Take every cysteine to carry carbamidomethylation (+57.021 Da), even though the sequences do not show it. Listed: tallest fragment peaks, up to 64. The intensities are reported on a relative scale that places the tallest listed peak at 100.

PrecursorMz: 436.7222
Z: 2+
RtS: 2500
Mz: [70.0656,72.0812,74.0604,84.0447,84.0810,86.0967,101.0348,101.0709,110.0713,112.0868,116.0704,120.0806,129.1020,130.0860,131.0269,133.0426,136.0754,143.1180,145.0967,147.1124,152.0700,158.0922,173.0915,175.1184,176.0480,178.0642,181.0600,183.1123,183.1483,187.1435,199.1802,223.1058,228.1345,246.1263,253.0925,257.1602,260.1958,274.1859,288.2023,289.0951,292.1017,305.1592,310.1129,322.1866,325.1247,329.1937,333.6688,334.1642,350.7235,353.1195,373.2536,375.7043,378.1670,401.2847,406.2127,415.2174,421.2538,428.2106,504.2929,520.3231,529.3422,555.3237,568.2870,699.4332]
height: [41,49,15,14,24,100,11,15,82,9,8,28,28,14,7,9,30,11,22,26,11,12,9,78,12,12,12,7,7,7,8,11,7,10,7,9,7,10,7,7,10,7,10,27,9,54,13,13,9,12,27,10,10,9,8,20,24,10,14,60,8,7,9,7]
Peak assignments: 175.1184 is y1; 274.1859 is y2; 373.2536 is y3; 520.3231 is y4; 329.1937 is y5++; 101.0348 is b1; 353.1195 is b3; 158.0922 is y1-NH3; 257.1602 is y2-NH3; 325.1247 is a3; 428.2106 is prec-NH3++; 72.0812 is imm(V); 110.0713 is imm(H); 112.0868 is imm(R-NH3); 120.0806 is imm(F)
Peptide matches:
1) (carb)-GDHFVVR - 0.85
Formula: C38H57N13O11
Precursor mass error: -0.2 ppm
Share of listed intensity explained: 39%
Backbone bonds with an ion: 6 of 6
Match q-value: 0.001
Protein: Cell division control protein 48 (CDC48, P25694)
Protein positions: 159-165
Species: Saccharomyces cerevisiae
Precursor neutral mass: 871.430 Da
Residues whose order the peaks leave open: none

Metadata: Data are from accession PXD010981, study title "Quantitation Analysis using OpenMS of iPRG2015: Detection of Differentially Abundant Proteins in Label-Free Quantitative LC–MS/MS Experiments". Species: Saccharomyces cerevisiae. Sample conditions: strain: S288c (ATCC 204508); material: tryptic digest of whole cells with spiked-in protein digests; spike-in mixture: sample 1. Protein digestion was performed with trypsin. Spectra were recorded on Q Exactive using HCD fragmentation.